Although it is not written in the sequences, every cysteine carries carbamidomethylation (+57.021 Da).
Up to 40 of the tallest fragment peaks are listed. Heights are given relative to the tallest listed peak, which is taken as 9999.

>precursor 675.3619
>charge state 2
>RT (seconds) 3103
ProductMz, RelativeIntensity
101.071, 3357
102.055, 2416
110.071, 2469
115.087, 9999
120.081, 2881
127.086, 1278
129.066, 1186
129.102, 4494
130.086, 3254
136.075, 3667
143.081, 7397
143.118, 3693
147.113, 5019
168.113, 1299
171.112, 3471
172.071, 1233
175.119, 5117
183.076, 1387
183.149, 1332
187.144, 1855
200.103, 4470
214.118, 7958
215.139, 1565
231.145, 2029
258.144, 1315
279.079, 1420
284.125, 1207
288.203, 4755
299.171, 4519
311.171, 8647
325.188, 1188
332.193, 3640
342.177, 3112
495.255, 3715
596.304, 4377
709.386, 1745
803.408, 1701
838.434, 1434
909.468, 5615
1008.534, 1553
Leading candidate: [+43.0058]-VAQVAEITYGQK
Assignment confidence: secure
Lower-ranked matches: none in contention
Mods: carbamylation on the N-terminus; Chemical formula: C59H96N16O20; Calculated mass: 1348.6987 Da; Precursor mass error: +7.8 ppm; Intensity explained: 71%; Taxon: Homo sapiens; Order not shown by the fragments: G10-Q11
Annotation: 115.087 (a1), 214.118 (b2), 143.081 (b1), 909.468 (y8), 147.113 (y1), 299.171 (internal-AQV), 129.102 (y1-H2O), 200.103 (internal-AQ), 596.304 (y5), 495.255 (y4), 143.118 (internal-VA-CO), 136.075 (imm Y), 332.193 (y3), 171.112 (internal-VA), 101.071 (imm Q), 130.086 (y1-NH3), 342.177 (b3), 102.055 (imm E), 187.144 (internal-IT-CO), 709.386 (y6), 215.139 (internal-IT), 1008.534 (y9), 838.434 (y7), 258.144 (y2-NH3)

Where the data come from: The sample material stems from Homo sapiens. Sample conditions: clinical group: histologically normal; time: adult; material: platelets; extract: basic reversed-phase peptide fractionation; method: basic reversed-phase fractionation, LTQ Orbitrap Velos; fraction: 06. Protease for the digest: trypsin. Fragmentation was done with HCD.